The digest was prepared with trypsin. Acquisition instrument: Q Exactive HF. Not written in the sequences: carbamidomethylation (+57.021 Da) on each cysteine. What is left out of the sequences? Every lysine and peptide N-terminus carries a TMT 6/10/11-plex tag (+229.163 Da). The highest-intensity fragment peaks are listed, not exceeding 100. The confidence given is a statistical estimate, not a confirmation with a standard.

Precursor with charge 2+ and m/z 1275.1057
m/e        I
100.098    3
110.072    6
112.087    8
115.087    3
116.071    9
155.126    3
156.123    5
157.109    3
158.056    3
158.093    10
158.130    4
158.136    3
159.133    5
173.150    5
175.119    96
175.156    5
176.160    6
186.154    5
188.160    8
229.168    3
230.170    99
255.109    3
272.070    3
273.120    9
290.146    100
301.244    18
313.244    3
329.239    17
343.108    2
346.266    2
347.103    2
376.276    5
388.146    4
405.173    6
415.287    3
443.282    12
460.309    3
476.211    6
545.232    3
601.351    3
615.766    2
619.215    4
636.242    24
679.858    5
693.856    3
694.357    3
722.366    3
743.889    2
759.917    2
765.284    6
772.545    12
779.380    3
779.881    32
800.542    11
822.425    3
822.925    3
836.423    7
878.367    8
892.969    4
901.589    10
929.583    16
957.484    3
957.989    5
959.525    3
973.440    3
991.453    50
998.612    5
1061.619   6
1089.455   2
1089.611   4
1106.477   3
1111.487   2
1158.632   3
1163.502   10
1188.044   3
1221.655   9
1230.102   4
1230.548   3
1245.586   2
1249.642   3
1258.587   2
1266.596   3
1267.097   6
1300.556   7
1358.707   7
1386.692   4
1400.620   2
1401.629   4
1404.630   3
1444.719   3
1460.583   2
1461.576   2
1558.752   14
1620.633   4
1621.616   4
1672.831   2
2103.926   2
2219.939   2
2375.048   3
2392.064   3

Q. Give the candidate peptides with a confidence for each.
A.
  VNKECCHGDLLECADDR 0.99

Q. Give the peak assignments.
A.
  110.07 Imm-H
  112.09 Imm-R-NH3
  157.11 y1-H2O
  158.09 y1-NH3
  175.12 y1
  230.17 whole tag
  273.12 y2-NH3
  290.15 y2
  301.24 a1
  329.24 b1
  347.10 internal CAD
  388.15 y3-NH3
  405.17 y3
  415.29 a2
  443.28 b2
  476.21 y4
  545.23 y9-NH3++
  601.35 internal NKE
  619.22 y5-NH3
  636.24 y5
  722.37 b8++
  765.28 y6
  772.55 a3
  779.88 b9++
  800.54 b3
  836.42 b10++
  878.37 y7
  892.97 b11++
  901.59 a4
  929.58 b4
  957.48 b12++
  957.99 b12++ isotope
  973.44 y8-H2O
  991.45 y8
  1061.62 a5
  1089.46 y9-NH3
  1089.61 b5
  1106.48 y9
  1163.50 y10
  1188.04 b16++
  1221.66 a6
  1249.64 b6
  1266.60 prec-NH3++
  1267.10 prec-NH3++ isotope
  1300.56 y11
  1358.71 a7
  1386.69 b7
  1460.58 y12
  1461.58 y12 isotope
  1558.75 b9
  1620.63 y13

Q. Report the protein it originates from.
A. Albumin (Alb, P07724), residues 265 to 281.

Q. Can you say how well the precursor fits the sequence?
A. A theoretical m/z of 1275.1010 puts the error at +3.7 ppm.

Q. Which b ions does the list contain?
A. b1, b2, b3, b4, b5, b6, b7, b8, b9, b10, b11, b12 and b16.